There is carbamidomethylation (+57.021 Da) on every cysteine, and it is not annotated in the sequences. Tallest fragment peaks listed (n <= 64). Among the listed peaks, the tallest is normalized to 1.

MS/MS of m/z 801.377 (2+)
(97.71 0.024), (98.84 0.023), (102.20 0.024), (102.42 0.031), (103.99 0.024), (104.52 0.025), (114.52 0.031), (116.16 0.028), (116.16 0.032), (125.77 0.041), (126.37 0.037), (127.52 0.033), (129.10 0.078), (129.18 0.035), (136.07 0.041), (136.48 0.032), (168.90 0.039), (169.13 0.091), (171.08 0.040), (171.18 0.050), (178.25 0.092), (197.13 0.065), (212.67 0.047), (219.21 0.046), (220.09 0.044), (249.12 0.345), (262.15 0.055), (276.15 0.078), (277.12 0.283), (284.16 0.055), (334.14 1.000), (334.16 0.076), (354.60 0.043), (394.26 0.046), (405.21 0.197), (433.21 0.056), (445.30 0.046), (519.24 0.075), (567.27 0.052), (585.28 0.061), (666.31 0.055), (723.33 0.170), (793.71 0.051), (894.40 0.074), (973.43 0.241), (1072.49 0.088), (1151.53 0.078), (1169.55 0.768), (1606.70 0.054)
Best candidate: [Delta:H(2)C(2)]-SYGVPVSYGFGADEK (0.85); other (0.15)
Modified residues: an acetaldehyde adduct on the N-terminus
Theoretical neutral mass: 1600.7409 Da
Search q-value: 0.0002
Measured neutral mass: 1600.739 Da
Order not shown by the fragments: S1-Y2, S7-Y8, G11-D13, E14-K15
Fragment assignments:
276.15 y2
519.24 y5
666.31 y6
723.33 y7
973.43 y9
1072.49 y10
1169.55 y11
585.28 y11++
277.12 b2
334.14 b3
433.21 b4
129.10 y1-H2O
1151.53 y11-H2O
249.12 a2
405.21 a4
169.13 int. VP-CO
197.13 int. VP
284.16 int. PVS
136.07 imm(Y)

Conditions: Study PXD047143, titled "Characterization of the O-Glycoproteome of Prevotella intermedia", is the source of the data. Biological source: Prevotella intermedia ATCC 25611 = DSM 20706. Conditions of this sample: strain: ATCC 25611. The digesting enzyme was trypsin. The peptides were measured on Orbitrap Fusion Lumos.